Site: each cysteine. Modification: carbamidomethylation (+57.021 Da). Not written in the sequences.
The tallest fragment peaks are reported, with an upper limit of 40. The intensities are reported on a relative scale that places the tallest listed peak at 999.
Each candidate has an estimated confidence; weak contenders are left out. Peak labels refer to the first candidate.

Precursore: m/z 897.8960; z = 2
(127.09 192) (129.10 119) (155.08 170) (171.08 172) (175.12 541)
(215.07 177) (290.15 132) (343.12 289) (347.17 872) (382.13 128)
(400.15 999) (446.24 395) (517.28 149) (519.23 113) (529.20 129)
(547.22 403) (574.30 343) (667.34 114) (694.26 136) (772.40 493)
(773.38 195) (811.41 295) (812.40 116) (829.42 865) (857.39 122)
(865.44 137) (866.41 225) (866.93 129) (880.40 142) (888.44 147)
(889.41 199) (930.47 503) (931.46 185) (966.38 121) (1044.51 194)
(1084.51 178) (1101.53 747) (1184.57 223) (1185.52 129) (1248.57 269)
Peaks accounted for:
m/z 175.12: y1 +R
m/z 290.15: y2 +D
m/z 347.17: y3 +G
m/z 446.24: y4 +V
m/z 517.28: y5 +A
m/z 574.30: y6 +G
m/z 772.40: y8 +PT
m/z 829.42: y9 +G
m/z 930.47: y10 +T
m/z 1044.51: y11 +N
m/z 1101.53: y12 +G
m/z 1248.57: y13 +M(+15.99)
m/z 215.07: b2 +(+27.99)-GE
m/z 343.12: b3 +Q
m/z 400.15: b4 +G
m/z 547.22: b5 +F
m/z 694.26: b6 +M(+15.99)
m/z 966.38: b9 +GNT
m/z 811.41: y9-18
m/z 812.40: y9-17
m/z 1084.51: y12-17
m/z 1184.57: y13-64
m/z 529.20: b5-18
m/z 127.09: int GP-28
m/z 155.08: int GP
Top hit: (+27.99)-GEQGFM(+15.99)GNTGPTGAVGDR, 90%
Molecular formula: C72H111N23O29S | Precursor error: +7.6 ppm | Intensity explained: 80% | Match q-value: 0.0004 | Source protein: Collagen alpha-2(IV) chain (COL4A2, P08572) | Position in protein: 1350-1367 | Taxon: Homo sapiens | Stretches of unproven order: G1-E2, P11-T12

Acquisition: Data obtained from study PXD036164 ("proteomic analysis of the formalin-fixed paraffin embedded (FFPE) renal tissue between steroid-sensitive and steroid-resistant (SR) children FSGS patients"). Source organism: Homo sapiens. Experimental condition: material: kidney biopsy, formalin-fixed paraffin-embedded; clinical group: focal segmental glomerulosclerosis (children). Proteins were cut into peptides with trypsin. Tandem mass spectra were obtained on Q Exactive HF by means of HCD fragmentation.